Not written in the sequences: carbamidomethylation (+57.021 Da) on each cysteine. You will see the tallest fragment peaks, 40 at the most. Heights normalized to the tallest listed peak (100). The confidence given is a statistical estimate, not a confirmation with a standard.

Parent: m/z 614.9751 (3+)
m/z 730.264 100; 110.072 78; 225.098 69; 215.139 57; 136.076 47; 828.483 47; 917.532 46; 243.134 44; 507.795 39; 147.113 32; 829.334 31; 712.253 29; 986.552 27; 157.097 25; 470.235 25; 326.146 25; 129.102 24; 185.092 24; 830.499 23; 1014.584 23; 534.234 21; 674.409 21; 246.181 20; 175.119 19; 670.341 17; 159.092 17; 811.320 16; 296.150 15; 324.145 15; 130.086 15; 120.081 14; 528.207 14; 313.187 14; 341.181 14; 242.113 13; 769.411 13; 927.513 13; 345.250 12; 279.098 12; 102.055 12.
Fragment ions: 147.113 -> y1+ +K | 246.181 -> y2+ +V | 345.250 -> y3+ +V | 674.409 -> y6+ +TEV | 830.499 -> y8+ +GV | 917.532 -> y9+ +S | 1014.584 -> y10+ +P | 507.795 -> y10++ | 225.098 -> b2+ +SH | 326.146 -> b3+ +T | 528.207 -> b5+ +SD | 730.264 -> b7+ +SD | 829.334 -> b8+ +V | 129.102 -> y1-H2O+ | 130.086 -> y1-NH3+ | 712.253 -> b7-H2O+ | 811.320 -> b8-H2O+ | 157.097 -> internal GV | 185.092 -> internal PS | 242.113 -> internal PSG | 341.181 -> internal VPSG | 102.055 -> imm. E | 110.072 -> imm. H
Leading candidate: SHTSDSDVPSGVTEVVVK
P(correct): 0.99
PTMs: none
Elemental formula: C77H127N21O31
Error: +1.5 ppm
Intensity explained: 63%
Backbone bonds with an ion: 11 of 17
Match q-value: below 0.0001
Species: Homo sapiens
Observed mass: 1841.903 Da
Peptide ends: one end was not made by the enzyme
Residues whose order the peaks leave open: S1-H2, S4-D5, S6-D7, G11-V12, T13-V15

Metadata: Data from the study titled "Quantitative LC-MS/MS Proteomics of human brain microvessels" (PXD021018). Sample organism: Homo sapiens. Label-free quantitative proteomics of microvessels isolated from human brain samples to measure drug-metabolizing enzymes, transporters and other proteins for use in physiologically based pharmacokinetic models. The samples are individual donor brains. Experimental condition: material: brain microvessels; extract: tryptic peptides (FASP). The protease here was trypsin. Instrument: Q Exactive HF; fragmentation: HCD.